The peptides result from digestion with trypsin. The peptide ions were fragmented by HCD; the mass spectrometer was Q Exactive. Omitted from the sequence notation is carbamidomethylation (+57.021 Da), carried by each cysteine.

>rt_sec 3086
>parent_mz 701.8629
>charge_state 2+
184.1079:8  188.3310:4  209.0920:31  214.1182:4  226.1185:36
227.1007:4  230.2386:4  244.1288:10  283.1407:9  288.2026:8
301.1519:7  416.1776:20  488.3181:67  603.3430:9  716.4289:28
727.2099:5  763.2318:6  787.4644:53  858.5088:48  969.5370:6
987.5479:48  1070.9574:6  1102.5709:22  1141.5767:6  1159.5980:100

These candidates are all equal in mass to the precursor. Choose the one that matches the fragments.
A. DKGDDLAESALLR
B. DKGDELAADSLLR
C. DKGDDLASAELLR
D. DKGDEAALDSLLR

The answer is D, DKGDEAALDSLLR. Counting the matched b and y ions gives 7 for A, 10 for B, 7 for C and 12 for D.

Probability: 0.99
Interpreted peaks:
y2: 288.20
y4: 488.32
y5: 603.34
y6: 716.43
y7: 787.46
y8: 858.51
y9: 987.55
y10: 1102.57
y11: 1159.60
b2: 244.13
b3: 301.15
b4: 416.18
y9-H2O: 969.54
y11-H2O: 1141.58
b2-H2O: 226.12
b2-NH3: 227.10
b3-H2O: 283.14